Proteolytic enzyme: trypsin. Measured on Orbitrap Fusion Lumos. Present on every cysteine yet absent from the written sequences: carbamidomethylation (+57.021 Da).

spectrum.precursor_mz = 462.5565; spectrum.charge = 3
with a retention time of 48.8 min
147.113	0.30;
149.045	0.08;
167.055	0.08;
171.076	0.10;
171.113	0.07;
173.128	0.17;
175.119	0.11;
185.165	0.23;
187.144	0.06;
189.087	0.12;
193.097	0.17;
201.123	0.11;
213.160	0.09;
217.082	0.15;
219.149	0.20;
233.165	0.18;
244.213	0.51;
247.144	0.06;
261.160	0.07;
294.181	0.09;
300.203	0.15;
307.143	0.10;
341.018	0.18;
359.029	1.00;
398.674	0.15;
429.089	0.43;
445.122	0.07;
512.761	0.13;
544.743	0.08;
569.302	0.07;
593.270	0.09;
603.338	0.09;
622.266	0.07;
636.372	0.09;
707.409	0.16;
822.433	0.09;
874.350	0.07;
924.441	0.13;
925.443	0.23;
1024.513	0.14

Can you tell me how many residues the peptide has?
11 residues.

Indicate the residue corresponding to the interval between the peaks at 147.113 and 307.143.
The separation is 160.030, consistent with cysteine (C) with carbamidomethylation at residue mass 160.031.

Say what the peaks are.
y1	147.11
y2	307.14
y4	622.27
y6	874.35
y8^2	544.74
y9^2	593.27
b2	201.12
a2	173.13

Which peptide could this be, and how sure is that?
1) ISPTLDHWECK [high, 99%]

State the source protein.
Glycosyltransferase, putative (EHI_085980, C4M353), residues 1151 to 1161.

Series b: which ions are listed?
b2.

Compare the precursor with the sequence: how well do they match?
That is an error of +2.3 ppm, since the calculated m/z is 462.5555.

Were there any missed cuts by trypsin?
No missed cleavages.